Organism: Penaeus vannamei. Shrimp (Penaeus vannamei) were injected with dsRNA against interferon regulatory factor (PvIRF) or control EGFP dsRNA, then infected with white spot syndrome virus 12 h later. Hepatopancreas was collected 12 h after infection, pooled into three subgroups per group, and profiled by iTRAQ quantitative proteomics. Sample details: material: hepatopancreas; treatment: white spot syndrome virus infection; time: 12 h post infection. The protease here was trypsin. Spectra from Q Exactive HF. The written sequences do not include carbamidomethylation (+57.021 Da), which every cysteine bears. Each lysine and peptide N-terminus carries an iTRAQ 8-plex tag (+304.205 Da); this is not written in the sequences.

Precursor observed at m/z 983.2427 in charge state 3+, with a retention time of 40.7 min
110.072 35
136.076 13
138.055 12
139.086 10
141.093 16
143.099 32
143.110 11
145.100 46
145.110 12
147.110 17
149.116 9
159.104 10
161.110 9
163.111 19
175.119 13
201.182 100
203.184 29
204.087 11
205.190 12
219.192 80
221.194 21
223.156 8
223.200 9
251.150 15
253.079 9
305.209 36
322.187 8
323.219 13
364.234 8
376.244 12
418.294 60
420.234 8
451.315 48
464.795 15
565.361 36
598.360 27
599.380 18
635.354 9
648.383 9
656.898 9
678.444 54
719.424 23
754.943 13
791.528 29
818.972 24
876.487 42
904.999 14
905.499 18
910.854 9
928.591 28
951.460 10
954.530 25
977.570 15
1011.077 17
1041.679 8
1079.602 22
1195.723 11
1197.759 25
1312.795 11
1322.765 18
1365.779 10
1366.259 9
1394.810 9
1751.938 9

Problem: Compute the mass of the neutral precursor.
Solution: 2946.706 Da, from (m/z − 1.00728) × 3.

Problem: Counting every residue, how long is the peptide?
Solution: Peptide length = 18 residues.

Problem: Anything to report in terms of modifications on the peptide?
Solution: No, none to report.

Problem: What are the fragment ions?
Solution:
- y1, 451.315
- y2, 565.361
- y3, 678.444
- y4, 791.528
- y5, 928.591
- y5++, 464.795
- y6, 1041.679
- y8, 1197.759
- y8++, 599.380
- b1, 418.294
- b3, 648.383
- b5, 1195.723
- b5++, 598.360
- b7++, 719.424
- b8++, 754.943
- b9++, 818.972
- parent-NH3+++, 977.570
- int(IHI), 364.234
- H immonium, 110.072

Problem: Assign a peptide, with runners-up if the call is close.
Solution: ITEKDIEAQNGVIHIINK (confidence 99%)

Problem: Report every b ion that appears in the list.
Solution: b1, b3, b5, b7, b8 and b9.

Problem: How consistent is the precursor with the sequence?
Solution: Calculated m/z 983.2496 implies an error of -7.0 ppm.

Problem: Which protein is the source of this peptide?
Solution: FAS1 domain-containing protein (C7M84_004579, A0A3R7P6G3), residues 128 to 145.

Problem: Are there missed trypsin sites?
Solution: Number missed: 1, directly after K4.